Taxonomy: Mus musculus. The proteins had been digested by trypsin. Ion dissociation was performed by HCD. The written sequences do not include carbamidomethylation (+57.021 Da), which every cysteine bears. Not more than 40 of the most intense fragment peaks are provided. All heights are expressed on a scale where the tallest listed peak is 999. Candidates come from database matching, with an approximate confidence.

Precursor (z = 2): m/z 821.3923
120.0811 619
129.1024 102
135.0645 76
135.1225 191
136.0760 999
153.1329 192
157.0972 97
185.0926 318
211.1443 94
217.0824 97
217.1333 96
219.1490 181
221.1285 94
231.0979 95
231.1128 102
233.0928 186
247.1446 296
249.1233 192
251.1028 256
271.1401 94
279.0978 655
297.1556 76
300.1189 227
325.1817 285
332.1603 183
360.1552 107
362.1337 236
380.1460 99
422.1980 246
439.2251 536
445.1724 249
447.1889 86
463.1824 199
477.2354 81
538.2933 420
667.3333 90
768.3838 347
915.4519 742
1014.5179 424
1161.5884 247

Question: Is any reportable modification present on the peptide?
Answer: Yes, it has a heavy SILAC label on K14.

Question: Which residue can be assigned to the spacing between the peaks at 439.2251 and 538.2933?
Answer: The gap comes to 99.0682. The residue that fits is valine (V), residue mass 99.0684.

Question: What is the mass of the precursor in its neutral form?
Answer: It is 1640.770 Da, since (m/z − 1.00728) × 2 gives that value.

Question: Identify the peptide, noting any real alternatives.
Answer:
* YDTTFVFTEVNGDK[+6.0201] (99%)

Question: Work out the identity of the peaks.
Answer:
120.0811: Imm-F
135.1225: y1-H2O
136.0760: Imm-Y
153.1329: y1
217.0824: internal DT
219.1490: internal FV-CO
221.1285: internal TF-CO
231.0979: internal TE
231.1128: internal TF-H2O
247.1446: internal FV
249.1233: internal TF
251.1028: a2
271.1401: internal VNG
279.0978: b2
325.1817: y3
362.1337: b3-H2O
380.1460: b3
422.1980: y4-NH3
439.2251: y4
463.1824: b4-H2O
477.2354: internal VFTE
538.2933: y5
667.3333: y6
768.3838: y7
915.4519: y8
1014.5179: y9
1161.5884: y10